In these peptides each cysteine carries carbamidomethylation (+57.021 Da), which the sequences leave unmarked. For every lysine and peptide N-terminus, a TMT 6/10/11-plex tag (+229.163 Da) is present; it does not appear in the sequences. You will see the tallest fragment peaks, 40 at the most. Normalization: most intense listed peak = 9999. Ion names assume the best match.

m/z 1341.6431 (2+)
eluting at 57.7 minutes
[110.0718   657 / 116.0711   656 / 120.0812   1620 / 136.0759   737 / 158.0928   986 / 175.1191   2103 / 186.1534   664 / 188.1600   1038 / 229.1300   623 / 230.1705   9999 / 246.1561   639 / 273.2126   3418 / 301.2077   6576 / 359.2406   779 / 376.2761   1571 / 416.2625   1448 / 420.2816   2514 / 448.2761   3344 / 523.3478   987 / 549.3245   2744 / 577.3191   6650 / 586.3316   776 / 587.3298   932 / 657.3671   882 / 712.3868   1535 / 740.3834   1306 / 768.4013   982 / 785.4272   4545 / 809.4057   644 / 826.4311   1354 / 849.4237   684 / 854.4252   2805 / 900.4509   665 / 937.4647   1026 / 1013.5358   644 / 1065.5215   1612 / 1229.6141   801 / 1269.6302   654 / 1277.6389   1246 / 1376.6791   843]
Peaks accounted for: 175.1191 [y1]; 246.1561 [y2]; 359.2406 [y3]; 849.4237 [y8]; 301.2077 [b1]; 448.2761 [b2]; 577.3191 [b3]; 740.3834 [b4]; 854.4252 [b5]; 158.0928 [y1-NH3]; 229.1300 [y2-NH3]; 586.3316 [y6-CH4SO]; 657.3671 [y7-CH4SO]; 785.4272 [y8-CH4SO]; 900.4509 [y9-CH4SO]; 1013.5358 [y10-CH4SO]; 1229.6141 [y12-CH4SO]; 1376.6791 [y13-CH4SO]; 937.4647 [b6-CH4SO]; 1065.5215 [b7-CH4SO]; 273.2126 [a1]; 420.2816 [a2]; 549.3245 [a3]; 712.3868 [a4]; 826.4311 [a5]; 120.0812 [immonium F]; 136.0759 [immonium Y]; 230.1705 [whole tag]
Proposed sequence: AFEYNM(+15.99)QIFSELDQAGSM(+15.99)LAR - strong, 90%
Mods: oxidation on M6 and oxidation on M18
Theoretical neutral mass: 2681.2668 Da
Precursor error: +1.8 ppm
Explained intensity: 84%
Bonds covered: 9 of 20
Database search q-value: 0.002
Taxon: Mus musculus
Observed mass: 2681.272 Da
Residues whose order the peaks leave open: M6-D13, Q14-M18

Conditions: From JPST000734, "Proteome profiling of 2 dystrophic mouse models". organism=Mus musculus. Peptides were produced with trypsin as the protease. Instrument: Q Exactive, HCD.